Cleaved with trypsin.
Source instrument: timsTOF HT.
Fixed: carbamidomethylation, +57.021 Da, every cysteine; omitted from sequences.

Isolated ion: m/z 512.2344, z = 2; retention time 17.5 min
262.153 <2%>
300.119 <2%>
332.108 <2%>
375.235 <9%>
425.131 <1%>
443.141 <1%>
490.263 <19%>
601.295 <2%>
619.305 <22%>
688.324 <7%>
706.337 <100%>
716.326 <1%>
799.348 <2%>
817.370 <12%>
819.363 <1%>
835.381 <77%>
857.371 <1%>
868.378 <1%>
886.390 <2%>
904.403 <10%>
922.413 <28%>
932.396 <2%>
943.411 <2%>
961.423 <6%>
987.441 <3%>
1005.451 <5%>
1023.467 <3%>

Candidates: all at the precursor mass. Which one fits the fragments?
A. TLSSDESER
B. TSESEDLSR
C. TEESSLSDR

B
Matching the b and y ions to the spectrum gives 1 for A, 7 for B and 2 for C.

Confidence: 0.99
Marked peaks:
| m/z | ion |
|---|---|
| 262.153 | y2 |
| 300.119 | b3-H2O |
| 332.108 | internal-SED |
| 375.235 | y3 |
| 490.263 | y4 |
| 601.295 | y5-H2O |
| 619.305 | y5 |
| 688.324 | y6-H2O |
| 706.337 | y6 |
| 817.370 | y7-H2O |
| 835.381 | y7 |
| 904.403 | y8-H2O |
| 922.413 | y8 |
| 1023.467 | precursor |